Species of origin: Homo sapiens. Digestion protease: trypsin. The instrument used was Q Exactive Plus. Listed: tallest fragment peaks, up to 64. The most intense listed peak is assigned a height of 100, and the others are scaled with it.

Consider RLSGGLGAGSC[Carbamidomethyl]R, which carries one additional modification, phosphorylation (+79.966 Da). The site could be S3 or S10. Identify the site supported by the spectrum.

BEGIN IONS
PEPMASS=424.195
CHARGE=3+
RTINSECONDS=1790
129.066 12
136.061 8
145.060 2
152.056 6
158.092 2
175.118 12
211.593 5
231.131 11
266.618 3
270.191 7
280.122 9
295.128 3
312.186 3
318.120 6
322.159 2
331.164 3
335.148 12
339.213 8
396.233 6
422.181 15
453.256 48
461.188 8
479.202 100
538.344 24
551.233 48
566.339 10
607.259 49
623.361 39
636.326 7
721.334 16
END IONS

It is on S3, making the peptide RLS[Phospho]GGLGAGSC[Carbamidomethyl]R. With the modification on S3 there is a fit to y4 at 479.202, b5 at 551.233 and y6 at 607.259; with it on S10 there is not.

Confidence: confident
Peak identities: 175.118 (y1); 335.148 (y2); 422.181 (y3); 211.593 (y3++); 479.202 (y4); 607.259 (y6); 270.191 (b2); 551.233 (b5); 721.334 (b7); 158.092 (y1-NH3); 318.120 (y2-NH3); 461.188 (y4-H2O); 266.618 (y5-H2O++); 295.128 (y6-H2O++); 339.213 (b3-H3PO4); 396.233 (b4-H3PO4); 453.256 (b5-H3PO4); 566.339 (b6-H3PO4); 623.361 (b7-H3PO4); 312.186 (b7-H3PO4++); 129.066 (int. GA); 145.060 (int. GS)